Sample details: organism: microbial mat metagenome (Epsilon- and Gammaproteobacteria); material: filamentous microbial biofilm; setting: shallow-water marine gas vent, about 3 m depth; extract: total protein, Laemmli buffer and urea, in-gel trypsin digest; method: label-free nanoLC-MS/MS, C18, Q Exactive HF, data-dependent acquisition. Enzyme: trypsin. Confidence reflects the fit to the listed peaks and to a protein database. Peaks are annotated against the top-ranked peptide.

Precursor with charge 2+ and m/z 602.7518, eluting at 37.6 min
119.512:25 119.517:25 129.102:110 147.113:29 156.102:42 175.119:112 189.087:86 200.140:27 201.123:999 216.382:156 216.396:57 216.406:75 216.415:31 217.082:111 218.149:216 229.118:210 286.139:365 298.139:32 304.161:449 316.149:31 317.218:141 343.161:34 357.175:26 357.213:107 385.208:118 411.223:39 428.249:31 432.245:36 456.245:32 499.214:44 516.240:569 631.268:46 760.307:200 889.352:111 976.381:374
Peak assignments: y1 +R = 175.119, y2 +E = 304.161, y4 +PD = 516.240, y5 +D = 631.268, y6 +E = 760.307, y7 +E = 889.352, y8 +S = 976.381, b2 +DI = 229.118, b3 +S = 316.149, y4-NH3 = 499.214, b3-H2O = 298.139, a2 = 201.123, int. SE-CO = 189.087, int. SE = 217.082
First choice: DISEEDPDER
Match confidence: 99%
Modifications: none
Formula: C47H73N13O24
Mass error: -0.1 ppm
Backbone bonds with an ion: 7 of 9
Measured neutral mass: 1203.489 Da
Residues the ladder does not order: D1-I2, P7-D8